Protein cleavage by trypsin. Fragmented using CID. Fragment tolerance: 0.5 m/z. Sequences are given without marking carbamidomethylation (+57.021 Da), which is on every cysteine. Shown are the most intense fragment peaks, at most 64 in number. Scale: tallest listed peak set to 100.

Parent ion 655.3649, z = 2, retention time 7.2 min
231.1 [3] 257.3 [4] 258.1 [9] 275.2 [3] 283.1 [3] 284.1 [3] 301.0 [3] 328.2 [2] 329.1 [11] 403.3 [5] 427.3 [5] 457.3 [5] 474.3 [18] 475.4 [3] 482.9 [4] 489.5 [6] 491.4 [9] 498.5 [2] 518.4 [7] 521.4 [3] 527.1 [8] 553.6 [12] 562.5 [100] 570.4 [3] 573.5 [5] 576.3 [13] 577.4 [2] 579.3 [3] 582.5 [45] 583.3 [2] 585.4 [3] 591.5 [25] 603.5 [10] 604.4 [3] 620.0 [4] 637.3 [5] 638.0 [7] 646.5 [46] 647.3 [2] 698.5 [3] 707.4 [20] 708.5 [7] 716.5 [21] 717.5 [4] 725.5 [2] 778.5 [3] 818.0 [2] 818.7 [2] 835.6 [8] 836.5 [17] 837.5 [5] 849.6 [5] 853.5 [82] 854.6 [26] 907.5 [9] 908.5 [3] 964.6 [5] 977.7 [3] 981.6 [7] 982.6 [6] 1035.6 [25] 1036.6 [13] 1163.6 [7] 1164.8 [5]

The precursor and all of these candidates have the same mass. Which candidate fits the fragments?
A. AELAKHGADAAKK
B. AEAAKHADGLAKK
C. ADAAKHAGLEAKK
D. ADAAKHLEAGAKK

D, peptide ADAAKHLEAGAKK. Matched b and y ions: 12 for A, 8 for B, 20 for C and 24 for D.

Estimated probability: 99%
Peak labels:
y_11++: 562.5
y_8: 853.5
p-H2O++: 646.5
b_12++: 582.5
y_8 iso1: 854.6
b_11: 1035.6
y_7: 716.5
b_7: 707.4
y_5: 474.3
b_8: 836.5
b_6-H2O: 576.3
b_11 iso1: 1036.6
b_4: 329.1
y_6: 603.5
y_9++: 491.4
b_9: 907.5
b_3: 258.1
y_10++: 527.1
b_7 iso1: 708.5
y_9: 981.6
b_12: 1163.6
y_8++: 427.3
b_8 iso1: 837.5
b_12 iso1: 1164.8
y_4: 403.3
y_7 iso1: 717.5
y_2-H2O: 257.3
y_12++: 620.0
y_6-H2O: 585.4
y_5 iso1: 475.4
b_9 iso1: 908.5
y_2: 275.2
y_6 iso1: 604.4
y_7-H2O: 698.5
y_3-H2O: 328.2